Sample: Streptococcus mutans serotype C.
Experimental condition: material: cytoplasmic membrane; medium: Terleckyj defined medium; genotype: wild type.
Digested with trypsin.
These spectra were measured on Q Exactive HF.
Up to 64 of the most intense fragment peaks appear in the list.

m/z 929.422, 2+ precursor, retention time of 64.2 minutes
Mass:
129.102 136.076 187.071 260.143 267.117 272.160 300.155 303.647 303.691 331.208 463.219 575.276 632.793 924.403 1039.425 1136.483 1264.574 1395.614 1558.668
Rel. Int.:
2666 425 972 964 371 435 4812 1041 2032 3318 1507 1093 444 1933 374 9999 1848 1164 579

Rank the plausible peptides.
DAIYMKPDFSDEDGVR, 0.99

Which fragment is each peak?
  331.208 y3
  575.276 y5
  924.403 y8
  1039.425 y9
  1136.483 y10
  1264.574 y11
  632.793 y11(2+)
  1395.614 y12
  1558.668 y13
  187.071 b2
  300.155 b3
  463.219 b4
  272.160 a3
  260.143 internal-MK
  136.076 immonium Y

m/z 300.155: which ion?
m/z 300.155, ion b3, the first 3 residues (DAI), charge 1+.

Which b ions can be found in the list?
b2, b3 and b4.